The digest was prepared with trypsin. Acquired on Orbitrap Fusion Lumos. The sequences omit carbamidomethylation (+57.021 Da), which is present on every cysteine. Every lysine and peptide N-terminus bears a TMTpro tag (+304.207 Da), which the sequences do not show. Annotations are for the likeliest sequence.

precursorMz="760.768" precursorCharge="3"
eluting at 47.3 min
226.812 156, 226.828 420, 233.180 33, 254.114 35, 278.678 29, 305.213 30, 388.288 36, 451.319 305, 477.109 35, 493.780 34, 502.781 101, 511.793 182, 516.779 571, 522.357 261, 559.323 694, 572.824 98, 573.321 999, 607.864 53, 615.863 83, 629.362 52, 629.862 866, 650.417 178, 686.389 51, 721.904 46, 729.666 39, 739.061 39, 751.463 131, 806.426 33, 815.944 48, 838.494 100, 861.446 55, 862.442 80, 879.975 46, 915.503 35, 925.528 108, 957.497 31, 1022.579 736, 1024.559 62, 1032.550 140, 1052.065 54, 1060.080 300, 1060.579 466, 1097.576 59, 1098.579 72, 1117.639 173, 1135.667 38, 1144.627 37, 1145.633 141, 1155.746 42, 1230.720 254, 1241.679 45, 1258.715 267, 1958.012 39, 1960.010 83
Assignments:
  451.319 y1
  522.357 y2
  650.417 y4
  751.463 y5
  838.494 y6
  925.528 y7
  1022.579 y8
  511.793 y8++
  1135.667 y9
  1032.550 b8
  516.779 b8++
  1145.633 b9
  573.321 b9++
  1258.715 b10
  629.862 b10++
  721.904 b12++
  815.944 b14++
  879.975 b16++
  686.389 b5-NH3
  1117.639 a9
  1230.720 a10
  305.213 cleaved tag
Rank 1: GGRGASQNIIPSSTGAAK
Confidence: 0.99
Modifications: only the fixed ones; Elemental formula: C84[13C]14H168N26[15N]4O31; Share of listed intensity explained: 62%; Backbone bonds with an ion: 9 of 17; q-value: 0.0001; Measured neutral mass: 2279.282 Da; Order not fixed by the main ion series: G1-N8, G15-A16